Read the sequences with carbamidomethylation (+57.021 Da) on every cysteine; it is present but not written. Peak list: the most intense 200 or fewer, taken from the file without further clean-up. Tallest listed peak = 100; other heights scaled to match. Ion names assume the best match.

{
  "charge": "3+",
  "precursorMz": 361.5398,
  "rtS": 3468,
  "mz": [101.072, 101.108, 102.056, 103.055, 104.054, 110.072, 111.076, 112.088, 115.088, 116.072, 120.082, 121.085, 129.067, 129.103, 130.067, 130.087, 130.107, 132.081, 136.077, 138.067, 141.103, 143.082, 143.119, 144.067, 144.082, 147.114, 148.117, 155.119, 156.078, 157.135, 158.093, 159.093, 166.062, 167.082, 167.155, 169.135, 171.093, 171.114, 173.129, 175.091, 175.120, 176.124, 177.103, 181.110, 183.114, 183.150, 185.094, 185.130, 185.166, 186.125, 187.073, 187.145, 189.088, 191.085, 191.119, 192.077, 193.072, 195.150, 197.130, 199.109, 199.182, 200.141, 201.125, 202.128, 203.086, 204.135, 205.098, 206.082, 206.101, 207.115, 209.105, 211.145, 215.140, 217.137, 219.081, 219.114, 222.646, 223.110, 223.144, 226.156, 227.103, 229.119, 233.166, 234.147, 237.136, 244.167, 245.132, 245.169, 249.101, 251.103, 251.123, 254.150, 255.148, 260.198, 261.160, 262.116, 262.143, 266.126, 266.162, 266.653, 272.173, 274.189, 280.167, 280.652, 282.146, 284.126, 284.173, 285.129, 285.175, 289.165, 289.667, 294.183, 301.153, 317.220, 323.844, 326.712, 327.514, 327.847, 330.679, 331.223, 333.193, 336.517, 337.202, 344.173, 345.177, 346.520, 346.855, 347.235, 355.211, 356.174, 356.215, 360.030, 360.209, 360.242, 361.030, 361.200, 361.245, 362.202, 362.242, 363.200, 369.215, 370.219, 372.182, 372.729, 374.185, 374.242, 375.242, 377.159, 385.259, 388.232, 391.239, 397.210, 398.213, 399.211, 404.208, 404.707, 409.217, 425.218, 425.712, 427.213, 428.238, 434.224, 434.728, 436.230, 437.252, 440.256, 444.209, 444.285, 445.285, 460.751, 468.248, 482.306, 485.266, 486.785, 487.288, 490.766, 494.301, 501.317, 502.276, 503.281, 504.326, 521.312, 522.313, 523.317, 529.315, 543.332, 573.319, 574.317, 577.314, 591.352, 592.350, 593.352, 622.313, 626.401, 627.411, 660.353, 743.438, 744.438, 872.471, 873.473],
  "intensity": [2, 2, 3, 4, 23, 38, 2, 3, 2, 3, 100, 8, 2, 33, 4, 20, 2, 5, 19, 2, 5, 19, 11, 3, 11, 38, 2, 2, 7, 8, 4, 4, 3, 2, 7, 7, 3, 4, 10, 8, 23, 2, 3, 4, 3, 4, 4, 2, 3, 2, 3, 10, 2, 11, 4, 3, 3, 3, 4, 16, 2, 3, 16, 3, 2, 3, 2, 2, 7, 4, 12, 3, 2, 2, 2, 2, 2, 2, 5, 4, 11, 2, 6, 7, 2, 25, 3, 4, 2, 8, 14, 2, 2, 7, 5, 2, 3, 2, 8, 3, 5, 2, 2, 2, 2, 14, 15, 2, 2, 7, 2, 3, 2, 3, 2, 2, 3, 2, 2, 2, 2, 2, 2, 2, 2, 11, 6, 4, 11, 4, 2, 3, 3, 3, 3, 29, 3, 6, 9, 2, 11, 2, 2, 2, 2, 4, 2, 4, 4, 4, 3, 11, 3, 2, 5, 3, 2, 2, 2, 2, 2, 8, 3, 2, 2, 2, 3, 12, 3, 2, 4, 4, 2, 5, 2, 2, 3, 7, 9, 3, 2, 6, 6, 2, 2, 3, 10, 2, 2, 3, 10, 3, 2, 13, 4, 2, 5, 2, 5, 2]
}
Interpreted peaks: y1 = 147.11, y2 = 284.17, y3 = 355.21, y4 = 502.28, y5 = 573.32, y8 = 872.47, y9++ = 485.27, y9+++ = 323.84, b2 = 211.15, b4 = 397.21, y1-H2O = 129.10, y1-NH3 = 130.09, y2-H2O = 266.16, y3-H2O = 337.20, a2 = 183.15, a4 = 369.22, internal-PEG = 284.13, internal-FAH = 356.17, internal-AFAH = 427.21, internal-PEGIA = 468.25, imm(K) = 101.11, imm(E) = 102.06, imm(H) = 110.07, imm(F) = 120.08, imm(H) isotope = 111.08, imm(F) isotope = 121.09, y1-H2O isotope = 130.11, y1 isotope = 148.12, internal-PEG isotope = 285.13, y2 isotope = 285.18, y3 isotope = 356.22, a4 isotope = 370.22, b4 isotope = 398.21, y4 isotope = 503.28, y5 isotope = 574.32, y8 isotope = 873.47
Peptide candidates: {"LPEGIAFAHK": 0.99}
Modifications: none
Precursor mass error: +5.1 ppm
Bonds covered: 8 of 9
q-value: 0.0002
Observed mass: 1081.598 Da

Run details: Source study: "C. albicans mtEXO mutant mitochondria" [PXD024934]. Derived from Candida albicans. The sample: material: isolated mitochondria; extract: FASP trypsin digest. The protease used was trypsin. The peptide ions were fragmented by HCD; the mass spectrometer was LTQ Orbitrap Elite.